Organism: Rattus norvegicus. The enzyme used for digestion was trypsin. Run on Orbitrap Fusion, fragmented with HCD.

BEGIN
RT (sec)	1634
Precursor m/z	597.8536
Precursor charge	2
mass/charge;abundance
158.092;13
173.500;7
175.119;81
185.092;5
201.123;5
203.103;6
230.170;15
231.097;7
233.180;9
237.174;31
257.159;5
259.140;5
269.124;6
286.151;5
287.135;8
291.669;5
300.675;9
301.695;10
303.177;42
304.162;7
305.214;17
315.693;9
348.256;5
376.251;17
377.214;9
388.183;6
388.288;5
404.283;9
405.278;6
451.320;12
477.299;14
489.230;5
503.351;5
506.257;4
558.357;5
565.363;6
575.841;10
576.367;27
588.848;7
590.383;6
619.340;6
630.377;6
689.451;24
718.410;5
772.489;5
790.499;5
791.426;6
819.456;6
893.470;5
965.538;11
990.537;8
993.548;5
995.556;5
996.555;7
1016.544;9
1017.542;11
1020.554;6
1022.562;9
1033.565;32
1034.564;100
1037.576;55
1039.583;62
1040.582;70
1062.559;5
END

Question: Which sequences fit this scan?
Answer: [+304.2071]-ATVLTTER (99%)

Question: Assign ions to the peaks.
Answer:
* 158.092 = y1-NH3
* 175.119 = y1
* 286.151 = y2-H2O
* 287.135 = y2-NH3
* 304.162 = y2
* 305.214 = cleaved tag
* 348.256 = a1
* 376.251 = b1
* 388.183 = y3-NH3
* 477.299 = b2
* 489.230 = y4-NH3
* 506.257 = y4
* 558.357 = b3-H2O
* 576.367 = b3
* 588.848 = parent-H2O++
* 619.340 = y5
* 689.451 = b4
* 718.410 = y6
* 772.489 = b5-H2O
* 790.499 = b5
* 819.456 = y7

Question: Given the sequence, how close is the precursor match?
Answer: Calculated m/z 597.8543 implies an error of -1.2 ppm.